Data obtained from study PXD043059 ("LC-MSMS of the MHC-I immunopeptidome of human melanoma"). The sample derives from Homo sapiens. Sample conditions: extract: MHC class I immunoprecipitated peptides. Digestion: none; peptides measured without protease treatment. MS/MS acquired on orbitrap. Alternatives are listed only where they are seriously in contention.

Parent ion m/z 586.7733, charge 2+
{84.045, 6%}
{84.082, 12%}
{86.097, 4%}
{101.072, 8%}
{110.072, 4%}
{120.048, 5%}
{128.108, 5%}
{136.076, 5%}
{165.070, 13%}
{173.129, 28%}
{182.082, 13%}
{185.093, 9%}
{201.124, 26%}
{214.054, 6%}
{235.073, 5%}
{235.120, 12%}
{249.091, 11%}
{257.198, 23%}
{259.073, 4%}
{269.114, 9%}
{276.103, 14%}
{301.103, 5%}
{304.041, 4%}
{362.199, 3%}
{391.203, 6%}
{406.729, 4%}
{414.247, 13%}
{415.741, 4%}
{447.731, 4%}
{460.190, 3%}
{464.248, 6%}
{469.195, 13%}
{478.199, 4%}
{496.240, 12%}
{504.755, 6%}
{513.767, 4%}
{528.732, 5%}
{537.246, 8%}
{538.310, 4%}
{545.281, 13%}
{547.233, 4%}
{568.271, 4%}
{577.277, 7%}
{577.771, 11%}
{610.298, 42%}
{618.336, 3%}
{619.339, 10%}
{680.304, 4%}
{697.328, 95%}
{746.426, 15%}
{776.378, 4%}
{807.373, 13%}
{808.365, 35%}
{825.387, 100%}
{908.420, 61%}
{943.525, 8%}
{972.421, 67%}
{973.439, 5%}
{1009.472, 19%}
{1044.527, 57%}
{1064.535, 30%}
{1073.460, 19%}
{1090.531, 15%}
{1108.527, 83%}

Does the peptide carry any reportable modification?
Yes. Modification(s): oxidation on M3.

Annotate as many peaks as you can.
y1 182.082
y2 269.114
y5 610.298
y6 697.328
y7 825.387
y8 972.421
y9 1073.460
y9++ 537.246
b2 201.124
b7 776.378
b9++ 496.240
y6-NH3 680.304
y7-H2O 807.373
y7-NH3 808.365
y8-CH4SO 908.420
y8-NH3++ 478.199
y9-CH4SO 1009.472
y9-NH3++ 528.732
b9-H2O 973.439
a2 173.129
parent-H2O++ 577.771
TM[+15.9949] internal 249.091
M[+15.9949]Q internal 276.103
immonium Q-NH3 84.045
immonium Q 101.072
immonium Y 136.076

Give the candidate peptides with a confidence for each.
VTM[+15.9949]QSGRQSY 0.99

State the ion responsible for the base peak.
For m/z 825.387, the assignment is y7: the last 7 residues (QSGRQSY), charge 1+.

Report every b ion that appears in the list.
b2, b7 and b9.